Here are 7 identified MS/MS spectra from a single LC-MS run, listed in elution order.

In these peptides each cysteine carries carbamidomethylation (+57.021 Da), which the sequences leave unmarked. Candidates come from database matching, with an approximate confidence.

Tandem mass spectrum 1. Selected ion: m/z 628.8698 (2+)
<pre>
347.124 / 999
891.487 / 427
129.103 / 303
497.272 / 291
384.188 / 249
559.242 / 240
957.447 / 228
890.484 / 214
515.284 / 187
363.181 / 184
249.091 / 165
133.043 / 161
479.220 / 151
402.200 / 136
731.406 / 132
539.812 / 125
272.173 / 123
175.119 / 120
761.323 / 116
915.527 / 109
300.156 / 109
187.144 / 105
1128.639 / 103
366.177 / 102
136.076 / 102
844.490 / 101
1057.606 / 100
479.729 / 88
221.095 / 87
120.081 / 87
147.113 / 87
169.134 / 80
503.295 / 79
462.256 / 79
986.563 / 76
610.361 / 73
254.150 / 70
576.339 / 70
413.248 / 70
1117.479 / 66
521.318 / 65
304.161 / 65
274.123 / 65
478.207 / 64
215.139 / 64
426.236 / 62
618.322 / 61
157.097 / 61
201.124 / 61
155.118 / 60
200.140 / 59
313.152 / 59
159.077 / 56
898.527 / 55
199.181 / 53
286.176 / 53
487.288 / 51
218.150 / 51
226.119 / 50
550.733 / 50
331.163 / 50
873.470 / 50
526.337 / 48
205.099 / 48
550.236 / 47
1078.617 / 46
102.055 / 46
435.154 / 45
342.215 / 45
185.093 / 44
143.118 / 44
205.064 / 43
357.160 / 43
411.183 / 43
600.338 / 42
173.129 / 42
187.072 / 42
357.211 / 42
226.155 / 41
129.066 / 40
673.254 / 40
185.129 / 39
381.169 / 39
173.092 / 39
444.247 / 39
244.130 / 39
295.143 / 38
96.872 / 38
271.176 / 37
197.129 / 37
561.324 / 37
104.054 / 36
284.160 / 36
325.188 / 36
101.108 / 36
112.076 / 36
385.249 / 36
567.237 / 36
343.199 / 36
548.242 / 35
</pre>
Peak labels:
| m/z | ion |
|---|---|
| 175.119 | y1 +R |
| 503.295 | y4 +LQS |
| 618.322 | y5 +D |
| 731.406 | y6 +L |
| 844.490 | y7 +I |
| 915.527 | y8 +A |
| 986.563 | y9 +A |
| 1057.606 | y10 +A |
| 1128.639 | y11 +A |
| 200.140 | b2 +KA |
| 271.176 | b3 +A |
| 342.215 | b4 +A |
| 413.248 | b5 +A |
| 526.337 | b6 +I |
| 254.150 | b3-NH3 |
| 325.188 | b4-NH3 |
| 101.108 | a1 |
ID: KAAAAILDLQSR
Probability correct: 90%
Competing matches: none
Theoretical neutral mass: 1255.7248 Da; Share of listed intensity explained: 14%; Stretches of unproven order: L9-S11

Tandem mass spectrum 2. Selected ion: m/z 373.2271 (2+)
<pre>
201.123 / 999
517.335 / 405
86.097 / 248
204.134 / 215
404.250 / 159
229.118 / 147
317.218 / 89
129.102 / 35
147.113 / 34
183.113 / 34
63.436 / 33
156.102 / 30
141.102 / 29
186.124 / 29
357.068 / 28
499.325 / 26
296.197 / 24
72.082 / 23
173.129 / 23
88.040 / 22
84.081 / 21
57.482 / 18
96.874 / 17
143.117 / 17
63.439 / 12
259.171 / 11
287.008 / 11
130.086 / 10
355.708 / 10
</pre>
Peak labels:
| m/z | ion |
|---|---|
| 147.113 | y1 +K |
| 204.134 | y2 +G |
| 317.218 | y3 +I |
| 404.250 | y4 +S |
| 517.335 | y5 +L |
| 259.171 | y5(2+) |
| 229.118 | b2 +DI |
| 129.102 | y1-H2O |
| 130.086 | y1-NH3 |
| 186.124 | y2-H2O |
| 499.325 | y5-H2O |
| 88.040 | a1 |
| 201.123 | a2 |
| 84.081 | immonium K-NH3 |
| 86.097 | immonium L/I |
ID: DILSIGK
Probability correct: 85%
Competing matches: something unlisted 15%
Theoretical neutral mass: 744.4382 Da; Share of listed intensity explained: 89%; Stretches of unproven order: D1-I2

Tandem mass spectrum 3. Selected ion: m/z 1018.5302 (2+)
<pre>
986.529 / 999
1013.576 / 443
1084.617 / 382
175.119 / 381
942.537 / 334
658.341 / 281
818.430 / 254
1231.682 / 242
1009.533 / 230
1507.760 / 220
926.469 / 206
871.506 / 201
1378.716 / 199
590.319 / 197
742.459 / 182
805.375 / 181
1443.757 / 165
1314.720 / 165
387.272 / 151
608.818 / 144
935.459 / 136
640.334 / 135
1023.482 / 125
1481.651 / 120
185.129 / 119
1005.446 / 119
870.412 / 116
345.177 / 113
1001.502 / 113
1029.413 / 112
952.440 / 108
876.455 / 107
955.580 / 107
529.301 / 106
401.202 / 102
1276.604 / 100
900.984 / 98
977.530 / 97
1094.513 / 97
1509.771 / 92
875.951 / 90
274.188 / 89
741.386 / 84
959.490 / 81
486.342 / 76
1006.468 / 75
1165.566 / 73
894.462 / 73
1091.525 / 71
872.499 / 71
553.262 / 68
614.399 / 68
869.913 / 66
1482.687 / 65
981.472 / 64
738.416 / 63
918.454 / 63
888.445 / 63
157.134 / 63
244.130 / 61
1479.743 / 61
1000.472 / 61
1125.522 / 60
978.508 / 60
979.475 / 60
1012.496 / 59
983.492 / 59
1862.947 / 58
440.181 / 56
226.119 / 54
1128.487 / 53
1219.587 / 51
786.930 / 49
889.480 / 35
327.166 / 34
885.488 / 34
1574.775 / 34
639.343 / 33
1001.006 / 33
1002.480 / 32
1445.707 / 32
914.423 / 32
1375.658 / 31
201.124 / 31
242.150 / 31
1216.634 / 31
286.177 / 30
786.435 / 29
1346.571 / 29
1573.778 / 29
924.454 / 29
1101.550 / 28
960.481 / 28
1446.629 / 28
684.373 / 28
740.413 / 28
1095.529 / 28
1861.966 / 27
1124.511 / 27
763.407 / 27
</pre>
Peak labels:
| m/z | ion |
|---|---|
| 175.119 | y1 +R |
| 274.188 | y2 +V |
| 387.272 | y3 +L |
| 486.342 | y4 +V |
| 614.399 | y5 +Q |
| 742.459 | y6 +Q |
| 871.506 | y7 +E |
| 942.537 | y8 +A |
| 1013.576 | y9 +A |
| 1084.617 | y10 +A |
| 1231.682 | y11 +F |
| 1378.716 | y12 +M[+15.9949] |
| 1507.760 | y13 +E |
| 818.430 | y14(2+) +K |
| 875.951 | y15(2+) +D |
| 926.469 | y16(2+) +T |
| 185.129 | b2 +AL |
| 286.177 | b3 +T |
| 401.202 | b4 +D |
| 529.301 | b5 +K |
| 658.341 | b6 +E |
| 805.375 | b7 +M[+15.9949] |
| 952.440 | b8 +F |
| 1023.482 | b9 +A |
| 1094.513 | b10 +A |
| 1165.566 | b11 +A |
| 1314.720 | y12-CH4SO |
| 1443.757 | y13-CH4SO |
| 786.435 | y14-CH4SO(2+) |
| 640.334 | b6-H2O |
| 888.445 | b8-CH4SO |
| 959.490 | b9-CH4SO |
| 157.134 | a2 |
| 924.454 | a8 |
| 986.529 | prec-CH4SO(2+) |
| 1009.533 | prec-H2O(2+) |
| 244.130 | int(DK) |
| 327.166 | int(TDK-H2O) |
| 345.177 | int(TDK) |
| 876.455 | y15(2+) M+1 |
ID: ALTDKEM[+15.9949]FAAAEQQVLVR
Probability correct: 99%
Competing matches: none
Theoretical neutral mass: 2035.0408 Da; Share of listed intensity explained: 65%; Stretches of unproven order: A1-L2

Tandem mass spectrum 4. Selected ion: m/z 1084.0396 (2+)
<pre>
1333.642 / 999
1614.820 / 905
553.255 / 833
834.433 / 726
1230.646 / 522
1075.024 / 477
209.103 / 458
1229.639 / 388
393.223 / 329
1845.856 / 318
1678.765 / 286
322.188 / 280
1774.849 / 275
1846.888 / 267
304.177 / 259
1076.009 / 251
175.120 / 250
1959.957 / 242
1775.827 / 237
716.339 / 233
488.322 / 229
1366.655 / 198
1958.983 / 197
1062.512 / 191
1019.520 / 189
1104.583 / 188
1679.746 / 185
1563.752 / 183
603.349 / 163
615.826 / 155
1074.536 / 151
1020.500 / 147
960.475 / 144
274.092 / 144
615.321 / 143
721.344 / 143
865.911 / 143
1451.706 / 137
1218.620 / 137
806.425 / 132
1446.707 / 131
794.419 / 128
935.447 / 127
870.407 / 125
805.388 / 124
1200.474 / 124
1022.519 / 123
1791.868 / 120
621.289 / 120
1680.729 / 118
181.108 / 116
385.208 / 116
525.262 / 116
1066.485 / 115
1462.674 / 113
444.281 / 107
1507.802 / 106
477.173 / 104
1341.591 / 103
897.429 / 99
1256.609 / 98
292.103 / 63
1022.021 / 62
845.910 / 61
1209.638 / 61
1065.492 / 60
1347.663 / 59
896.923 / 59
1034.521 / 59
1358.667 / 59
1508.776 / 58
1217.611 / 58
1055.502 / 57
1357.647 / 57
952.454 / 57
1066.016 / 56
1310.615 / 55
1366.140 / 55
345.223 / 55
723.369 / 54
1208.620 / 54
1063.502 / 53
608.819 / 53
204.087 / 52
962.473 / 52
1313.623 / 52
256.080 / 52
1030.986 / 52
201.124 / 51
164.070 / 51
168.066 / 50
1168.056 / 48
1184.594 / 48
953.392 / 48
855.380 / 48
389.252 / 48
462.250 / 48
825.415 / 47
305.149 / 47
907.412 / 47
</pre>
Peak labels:
| m/z | ion |
|---|---|
| 175.120 | y1 +R |
| 621.289 | y5 |
| 1333.642 | y12 |
| 1446.707 | y13 +L |
| 1614.820 | y15 +PA |
| 1774.849 | y16 +C |
| 1845.856 | y17 +A |
| 1958.983 | y18 +I |
| 209.103 | b2 +HA |
| 322.188 | b3 +I |
| 393.223 | b4 +A |
| 553.255 | b5 +C |
| 721.344 | b7 +PA |
| 834.433 | b8 +L |
| 304.177 | b3-H2O |
| 181.108 | a2 |
| 525.262 | a5 |
| 1075.024 | prec-H2O(2+) |
ID: HAIACPALPTCGLAITESER
Probability correct: 90%
Competing matches: none
Theoretical neutral mass: 2166.0562 Da; Share of listed intensity explained: 42%; Stretches of unproven order: H1-A2, P6-A7, P9-I15, T16-E19

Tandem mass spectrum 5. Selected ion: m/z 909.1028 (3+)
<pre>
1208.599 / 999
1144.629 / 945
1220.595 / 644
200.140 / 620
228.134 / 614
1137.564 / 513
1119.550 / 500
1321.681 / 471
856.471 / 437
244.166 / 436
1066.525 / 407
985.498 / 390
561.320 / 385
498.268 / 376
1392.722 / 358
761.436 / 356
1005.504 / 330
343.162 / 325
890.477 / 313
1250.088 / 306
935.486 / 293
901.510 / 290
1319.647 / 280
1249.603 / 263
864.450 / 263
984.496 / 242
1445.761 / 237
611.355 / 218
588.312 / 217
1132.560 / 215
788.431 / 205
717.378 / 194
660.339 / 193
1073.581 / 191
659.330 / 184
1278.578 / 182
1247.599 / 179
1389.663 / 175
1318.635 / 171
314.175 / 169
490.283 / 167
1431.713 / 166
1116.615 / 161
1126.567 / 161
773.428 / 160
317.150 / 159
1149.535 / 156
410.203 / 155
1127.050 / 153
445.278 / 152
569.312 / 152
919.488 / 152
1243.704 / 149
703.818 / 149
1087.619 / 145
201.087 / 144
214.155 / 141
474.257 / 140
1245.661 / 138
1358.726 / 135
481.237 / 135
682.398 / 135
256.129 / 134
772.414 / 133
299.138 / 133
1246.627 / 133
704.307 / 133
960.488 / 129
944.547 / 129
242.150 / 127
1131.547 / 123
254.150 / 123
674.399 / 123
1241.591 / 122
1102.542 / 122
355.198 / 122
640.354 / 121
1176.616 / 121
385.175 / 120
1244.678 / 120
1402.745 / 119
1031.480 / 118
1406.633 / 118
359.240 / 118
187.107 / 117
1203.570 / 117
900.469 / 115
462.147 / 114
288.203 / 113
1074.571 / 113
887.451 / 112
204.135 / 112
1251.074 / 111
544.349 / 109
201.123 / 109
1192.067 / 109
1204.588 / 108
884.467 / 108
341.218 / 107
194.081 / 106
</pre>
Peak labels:
| m/z | ion |
|---|---|
| 288.203 | y2 +LR |
| 359.240 | y3 +A |
| 490.283 | y4 +M |
| 561.320 | y5 +A |
| 674.399 | y6 +I |
| 761.436 | y7 +S |
| 890.477 | y8 +E |
| 1005.504 | y9 +D |
| 1119.550 | y10 +N |
| 1220.595 | y11 +T |
| 1319.647 | y12 +V |
| 660.339 | y12(2+) |
| 1126.567 | y20(2+) |
| 1192.067 | y21(2+) +M |
| 1249.603 | y22(2+) +D |
| 228.134 | b2 +NL |
| 343.162 | b3 +D |
| 1149.535 | b10 |
| 1278.578 | b11 +E |
| 1406.633 | b12 +Q |
| 703.818 | b12(2+) |
| 1203.570 | y11-NH3 |
| 200.140 | a2 |
ID: NLDMSM[+15.9949]VDKVEQVTNDESIAMALR
Probability correct: 85%
Competing matches: NLDM[+15.9949]SMVDKVEQVTNDESIAMALR 15%
The peaks do not settle the modification site.
Theoretical neutral mass: 2724.2769 Da; Share of listed intensity explained: 29%; Stretches of unproven order: N1-L2, S5-V10, L23-R24
Apparently also in the isolation window: IGGAQAIAAMAFGTESVPK, charge 2, m/z 909.98; its peaks: y2 244.166, b6 498.268, b7 611.355, y7 717.378, y8 864.450, b10 884.467, y9 935.486, y10 1066.525, y11 1137.564, y12 1208.599, y13 1321.681, y14 1392.722

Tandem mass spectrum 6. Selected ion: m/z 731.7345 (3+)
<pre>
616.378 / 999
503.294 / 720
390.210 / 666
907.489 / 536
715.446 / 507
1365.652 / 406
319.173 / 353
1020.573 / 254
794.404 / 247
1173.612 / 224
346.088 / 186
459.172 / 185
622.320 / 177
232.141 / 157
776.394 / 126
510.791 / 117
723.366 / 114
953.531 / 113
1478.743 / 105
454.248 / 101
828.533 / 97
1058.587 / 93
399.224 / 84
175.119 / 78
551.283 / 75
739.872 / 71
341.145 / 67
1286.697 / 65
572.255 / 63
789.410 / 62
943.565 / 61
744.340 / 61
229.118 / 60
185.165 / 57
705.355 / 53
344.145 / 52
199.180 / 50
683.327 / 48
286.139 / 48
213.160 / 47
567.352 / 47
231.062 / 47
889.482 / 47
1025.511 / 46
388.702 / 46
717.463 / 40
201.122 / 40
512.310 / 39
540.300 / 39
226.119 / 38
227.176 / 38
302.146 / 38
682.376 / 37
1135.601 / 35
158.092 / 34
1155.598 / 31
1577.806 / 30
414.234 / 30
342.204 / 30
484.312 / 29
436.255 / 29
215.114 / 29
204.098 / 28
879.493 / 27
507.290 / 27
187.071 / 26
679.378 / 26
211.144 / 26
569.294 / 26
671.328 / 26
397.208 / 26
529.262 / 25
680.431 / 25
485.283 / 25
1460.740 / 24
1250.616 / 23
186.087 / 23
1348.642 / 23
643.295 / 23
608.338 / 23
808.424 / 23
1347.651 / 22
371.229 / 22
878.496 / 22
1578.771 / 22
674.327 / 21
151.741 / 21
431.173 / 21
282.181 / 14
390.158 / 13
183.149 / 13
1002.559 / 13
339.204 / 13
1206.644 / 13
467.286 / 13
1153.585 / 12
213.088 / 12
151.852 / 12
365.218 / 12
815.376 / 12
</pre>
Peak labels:
| m/z | ion |
|---|---|
| 175.119 | y1 +R |
| 232.141 | y2 +G |
| 319.173 | y3 +S |
| 390.210 | y4 +A |
| 503.294 | y5 +L |
| 616.378 | y6 +L |
| 715.446 | y7 +V |
| 828.533 | y8 +L |
| 943.565 | y9 +D |
| 1058.587 | y10 +D |
| 1173.612 | y11 +D |
| 1286.697 | y12 +I |
| 878.496 | y17(2+) |
| 213.088 | b2 +DP |
| 341.145 | b3 +Q |
| 551.283 | b5 +PL |
| 622.320 | b6 +A |
| 723.366 | b7 +T |
| 794.404 | b8 +A |
| 907.489 | b9 +L |
| 1020.573 | b10 +I |
| 1135.601 | b11 +D |
| 1250.616 | b12 +D |
| 1365.652 | b13 +D |
| 1478.743 | b14 +L |
| 1577.806 | b15 +V |
| 158.092 | y1-NH3 |
| 215.114 | y2-NH3 |
| 302.146 | y3-NH3 |
| 485.283 | y5-H2O |
| 1155.598 | y11-H2O |
| 705.355 | b7-H2O |
| 776.394 | b8-H2O |
| 889.482 | b9-H2O |
| 1002.559 | b10-H2O |
| 1347.651 | b13-H2O |
| 1460.740 | b14-H2O |
| 879.493 | a9 |
| 183.149 | int(PL-CO) |
| 185.165 | int(LV-CO) |
| 199.180 | int(LI-CO) |
| 201.122 | int(ID-CO) |
| 211.144 | int(PL) |
| 213.160 | int(LV) |
| 226.119 | int(PQ) |
| 227.176 | int(LI) |
| 229.118 | int(ID) |
| 231.062 | int(DD) |
| 282.181 | int(PLA) |
| 339.204 | int(QPL) |
| 342.204 | int(LID) |
| 344.145 | int(IDD) |
| 346.088 | int(DDD) |
| 436.255 | int(PQPL) |
| 459.172 | int(IDDD) |
| 507.290 | int(PQPLA) |
| 567.352 | int(PLATAL) |
| 608.338 | int(PQPLAT) |
ID: DPQPLATALIDDDLVLLASGR
Probability correct: 98%
Competing matches: none
Theoretical neutral mass: 2192.1689 Da; Share of listed intensity explained: 83%; Stretches of unproven order: D1-P2

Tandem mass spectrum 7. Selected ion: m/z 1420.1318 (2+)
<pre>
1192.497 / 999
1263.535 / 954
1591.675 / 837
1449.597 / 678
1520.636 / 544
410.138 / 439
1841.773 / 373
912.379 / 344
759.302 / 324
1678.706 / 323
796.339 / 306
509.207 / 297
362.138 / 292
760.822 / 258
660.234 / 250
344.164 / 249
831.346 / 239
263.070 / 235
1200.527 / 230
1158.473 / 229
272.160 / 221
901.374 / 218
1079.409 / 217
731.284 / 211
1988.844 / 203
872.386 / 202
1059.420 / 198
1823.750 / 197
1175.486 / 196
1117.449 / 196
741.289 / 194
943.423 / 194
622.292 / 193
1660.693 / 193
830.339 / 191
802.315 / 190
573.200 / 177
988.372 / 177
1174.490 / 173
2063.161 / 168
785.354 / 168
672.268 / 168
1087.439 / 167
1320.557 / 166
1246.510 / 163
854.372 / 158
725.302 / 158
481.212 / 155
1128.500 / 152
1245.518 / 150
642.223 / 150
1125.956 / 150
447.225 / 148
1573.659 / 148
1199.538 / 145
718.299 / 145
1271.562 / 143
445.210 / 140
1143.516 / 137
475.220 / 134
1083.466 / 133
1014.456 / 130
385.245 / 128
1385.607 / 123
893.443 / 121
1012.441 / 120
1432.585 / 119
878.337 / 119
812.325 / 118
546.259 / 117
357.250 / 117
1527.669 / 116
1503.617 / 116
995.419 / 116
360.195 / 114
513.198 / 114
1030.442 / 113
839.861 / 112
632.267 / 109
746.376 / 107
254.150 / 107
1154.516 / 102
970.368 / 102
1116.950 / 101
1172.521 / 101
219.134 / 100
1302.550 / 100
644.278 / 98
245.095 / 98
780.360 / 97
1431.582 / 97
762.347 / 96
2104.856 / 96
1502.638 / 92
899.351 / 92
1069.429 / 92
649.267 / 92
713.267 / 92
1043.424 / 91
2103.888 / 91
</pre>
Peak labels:
| m/z | ion |
|---|---|
| 219.134 | y2 +IS |
| 245.095 | b2 +M[+15.9949]P |
| 344.164 | b3 +V |
| 445.210 | b4 +T |
| 546.259 | b5 +T |
| 878.337 | b8 +GDC |
| 1079.409 | b10 +SN |
| 1192.497 | b11 +I |
| 1263.535 | b12 +A |
| 1320.557 | b13 +G |
| 1449.597 | b14 +E |
| 1520.636 | b15 +A |
| 1591.675 | b16 +A |
| 1678.706 | b17 +S |
| 1841.773 | b18 +Y |
| 1988.844 | b19 +F |
| 272.160 | y3-H2O |
| 901.374 | b9-CH4SO |
| 1128.500 | b11-CH4SO |
| 1174.490 | b11-H2O |
| 1199.538 | b12-CH4SO |
| 1245.518 | b12-H2O |
| 1246.510 | b12-NH3 |
| 1302.550 | b13-H2O |
| 1385.607 | b14-CH4SO |
| 1431.582 | b14-H2O |
| 1432.585 | b14-NH3 |
| 1502.638 | b15-H2O |
| 1503.617 | b15-NH3 |
| 1527.669 | b16-CH4SO |
| 1573.659 | b16-H2O |
| 1660.693 | b17-H2O |
| 1823.750 | b18-H2O |
| 263.070 | int(DM[+15.9949]) |
| 360.195 | int(M[+15.9949]VI) |
| 362.138 | int(DM[+15.9949]V) |
| 385.245 | int(ISAI) |
| 410.138 | int(FDM[+15.9949]) |
| 447.225 | int(M[+15.9949]VIS) |
| 475.220 | int(DM[+15.9949]VI) |
| 509.207 | int(FDM[+15.9949]V) |
| 513.198 | int(SYFD) |
| 573.200 | int(YFDM[+15.9949]) |
| 1175.486 | b11-H2O M+1 |
ID: M[+15.9949]PVTTGDCSNIAGEAASYFDM[+15.9949]VISAIS
Probability correct: 85%
Competing matches: PM[+15.9949]VTTGDCSNIAGEAASYFDM[+15.9949]VISAIS 10%
Two adjacent residues could be the other way round.
Theoretical neutral mass: 2838.2398 Da; Share of listed intensity explained: 56%; Stretches of unproven order: M1-P2, G6-C8, S9-N10, D20-A25, I26-S27

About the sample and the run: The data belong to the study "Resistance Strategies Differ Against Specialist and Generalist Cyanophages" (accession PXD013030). Conditions of this sample: organism: Synechococcus; treatment: cyanophage infection. For digestion, trypsin was used. The peptide ions were fragmented by HCD; the mass spectrometer was Q Exactive.